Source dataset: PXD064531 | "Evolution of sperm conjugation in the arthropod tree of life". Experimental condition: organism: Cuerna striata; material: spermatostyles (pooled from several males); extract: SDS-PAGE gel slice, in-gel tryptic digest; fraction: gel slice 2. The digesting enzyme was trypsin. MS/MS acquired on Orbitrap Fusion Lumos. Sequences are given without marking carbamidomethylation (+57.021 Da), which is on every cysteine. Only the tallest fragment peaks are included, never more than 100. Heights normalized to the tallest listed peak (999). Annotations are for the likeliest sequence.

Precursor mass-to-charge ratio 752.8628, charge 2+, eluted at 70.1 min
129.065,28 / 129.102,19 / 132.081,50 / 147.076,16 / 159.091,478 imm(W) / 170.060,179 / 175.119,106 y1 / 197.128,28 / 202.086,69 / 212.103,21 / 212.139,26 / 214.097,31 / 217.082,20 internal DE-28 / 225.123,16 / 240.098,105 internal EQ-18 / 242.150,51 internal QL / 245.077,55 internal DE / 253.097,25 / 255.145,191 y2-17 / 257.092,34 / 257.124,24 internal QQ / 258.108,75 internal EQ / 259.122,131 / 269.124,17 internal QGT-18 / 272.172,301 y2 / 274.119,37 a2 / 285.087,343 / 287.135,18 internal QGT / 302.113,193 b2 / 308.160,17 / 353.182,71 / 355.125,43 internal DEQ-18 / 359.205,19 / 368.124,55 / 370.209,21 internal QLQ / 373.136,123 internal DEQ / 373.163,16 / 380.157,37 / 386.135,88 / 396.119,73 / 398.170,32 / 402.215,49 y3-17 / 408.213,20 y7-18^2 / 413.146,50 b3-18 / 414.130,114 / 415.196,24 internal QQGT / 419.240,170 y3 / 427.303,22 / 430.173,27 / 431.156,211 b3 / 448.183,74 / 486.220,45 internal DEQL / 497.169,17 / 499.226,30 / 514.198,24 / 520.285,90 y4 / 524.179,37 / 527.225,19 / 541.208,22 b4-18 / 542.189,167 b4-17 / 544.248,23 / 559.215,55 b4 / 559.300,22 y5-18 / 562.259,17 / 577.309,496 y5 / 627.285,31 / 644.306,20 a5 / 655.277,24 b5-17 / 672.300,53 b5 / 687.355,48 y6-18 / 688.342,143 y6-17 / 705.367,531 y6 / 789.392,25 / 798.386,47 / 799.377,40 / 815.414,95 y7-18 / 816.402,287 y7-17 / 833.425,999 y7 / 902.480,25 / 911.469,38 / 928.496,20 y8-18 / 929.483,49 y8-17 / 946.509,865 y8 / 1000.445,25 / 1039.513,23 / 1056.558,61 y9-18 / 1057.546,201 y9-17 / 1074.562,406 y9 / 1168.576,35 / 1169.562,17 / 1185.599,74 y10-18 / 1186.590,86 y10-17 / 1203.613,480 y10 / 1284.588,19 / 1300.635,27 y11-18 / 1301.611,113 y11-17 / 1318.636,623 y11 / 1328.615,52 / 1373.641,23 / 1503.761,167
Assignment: WDEQLQQGTFPR [99%]
PTMs: none
Chemical formula: C67H97N19O21
Matched intensity: 78%
Bond coverage: 11 of 11
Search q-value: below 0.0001
Protein match: Cytochrome c oxidase subunit (g.17823, A0A1B6GZV4)
Residues: 115-126
Measured neutral mass: 1503.711 Da
Residues whose order the peaks leave open: none